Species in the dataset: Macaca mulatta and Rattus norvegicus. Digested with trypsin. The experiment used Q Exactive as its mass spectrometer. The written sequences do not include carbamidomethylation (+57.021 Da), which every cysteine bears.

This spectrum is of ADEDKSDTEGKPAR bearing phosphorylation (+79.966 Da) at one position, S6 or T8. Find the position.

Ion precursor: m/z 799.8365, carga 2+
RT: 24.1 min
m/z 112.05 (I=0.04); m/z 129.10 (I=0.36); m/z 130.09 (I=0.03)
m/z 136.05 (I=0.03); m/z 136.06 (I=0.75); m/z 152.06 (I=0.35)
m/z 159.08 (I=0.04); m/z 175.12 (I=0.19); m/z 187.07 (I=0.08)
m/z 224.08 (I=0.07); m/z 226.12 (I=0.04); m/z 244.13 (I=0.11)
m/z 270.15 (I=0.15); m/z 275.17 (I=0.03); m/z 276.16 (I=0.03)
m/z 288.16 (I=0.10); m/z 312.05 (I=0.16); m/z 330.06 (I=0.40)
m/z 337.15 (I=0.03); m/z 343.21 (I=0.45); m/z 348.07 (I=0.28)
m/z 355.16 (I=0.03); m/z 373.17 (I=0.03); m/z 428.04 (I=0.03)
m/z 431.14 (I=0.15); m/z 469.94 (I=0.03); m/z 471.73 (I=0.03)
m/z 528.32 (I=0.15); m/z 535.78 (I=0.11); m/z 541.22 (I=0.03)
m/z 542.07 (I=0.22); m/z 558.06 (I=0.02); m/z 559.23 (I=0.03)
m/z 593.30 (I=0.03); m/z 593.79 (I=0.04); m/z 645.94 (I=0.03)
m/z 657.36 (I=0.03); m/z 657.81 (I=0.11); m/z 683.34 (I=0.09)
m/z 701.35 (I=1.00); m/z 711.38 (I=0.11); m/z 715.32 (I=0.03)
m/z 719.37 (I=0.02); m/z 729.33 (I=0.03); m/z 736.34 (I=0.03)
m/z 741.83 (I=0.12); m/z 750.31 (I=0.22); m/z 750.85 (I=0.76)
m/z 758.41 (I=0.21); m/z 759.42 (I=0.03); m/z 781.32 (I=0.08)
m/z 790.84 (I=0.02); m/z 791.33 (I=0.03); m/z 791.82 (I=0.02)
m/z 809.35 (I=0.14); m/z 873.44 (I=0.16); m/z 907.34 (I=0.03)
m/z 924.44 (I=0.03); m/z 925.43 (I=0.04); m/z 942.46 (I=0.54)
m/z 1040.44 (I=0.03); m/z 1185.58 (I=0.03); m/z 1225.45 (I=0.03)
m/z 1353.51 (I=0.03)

Agreement with y7 at 758.41 and y8 at 873.44 is found for S6 but not for T8. The site is S6, and the peptide is written ADEDKS[Phospho]DTEGKPAR.

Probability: 99%
Interpreted peaks: a2 at 159.08 | y1 at 175.12 | b2 at 187.07 | y3 at 343.21 | internal EDK-H2O at 355.16 | internal EDK at 373.17 | b4 at 431.14 | y9-H3PO4^2 at 471.73 | y5 at 528.32 | y10-H3PO4^2 at 535.78 | b5-H2O at 541.22 | b5 at 559.23 | y11-H3PO4^2 at 593.30 | y11-H3PO4^2 iso1 at 593.79 | y6 at 657.36 | y12-H3PO4^2 at 657.81 | prec-H3PO4^2 at 750.85 | y7 at 758.41 | prec-H2O^2 at 790.84 | prec-H2O^2 iso1 at 791.33 | y8 at 873.44 | y9-H3PO4 at 942.46 | y9 at 1040.44 | y11-H3PO4 at 1185.58 | b12 at 1353.51